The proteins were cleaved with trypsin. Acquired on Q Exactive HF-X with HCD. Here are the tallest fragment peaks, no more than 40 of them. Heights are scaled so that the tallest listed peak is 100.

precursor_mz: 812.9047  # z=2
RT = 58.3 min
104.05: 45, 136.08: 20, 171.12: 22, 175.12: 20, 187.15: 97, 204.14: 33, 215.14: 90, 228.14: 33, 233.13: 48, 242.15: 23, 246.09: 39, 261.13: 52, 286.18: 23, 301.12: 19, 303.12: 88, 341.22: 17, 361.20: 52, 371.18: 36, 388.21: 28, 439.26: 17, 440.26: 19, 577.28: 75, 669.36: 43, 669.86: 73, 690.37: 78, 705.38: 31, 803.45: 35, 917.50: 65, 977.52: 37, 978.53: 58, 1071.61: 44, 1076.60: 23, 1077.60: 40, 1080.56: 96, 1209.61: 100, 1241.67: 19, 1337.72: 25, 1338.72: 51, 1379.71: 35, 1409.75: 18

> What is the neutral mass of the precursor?
The calculation (m/z − 1.00728) × 2 returns 1623.795 Da.

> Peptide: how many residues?
13 residues.

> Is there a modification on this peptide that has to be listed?
No, none.

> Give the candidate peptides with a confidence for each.
MNGLEYNIISEWR
Confidence: 99%
Other candidates: none close

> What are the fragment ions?
y1: 175.12
y2: 361.20
y4: 577.28
y5: 690.37
y6: 803.45
y7: 917.50
y8: 1080.56
y9: 1209.61
y11: 1379.71
b2: 246.09
b3: 303.12
int(GL): 171.12
int(NI): 228.14
int(NII): 341.22
M immonium: 104.05
Y immonium: 136.08

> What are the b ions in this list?
b2 and b3.

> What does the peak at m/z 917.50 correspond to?
Peak m/z 917.50 -> y7: the last 7 residues (NIISEWR), charge 1+.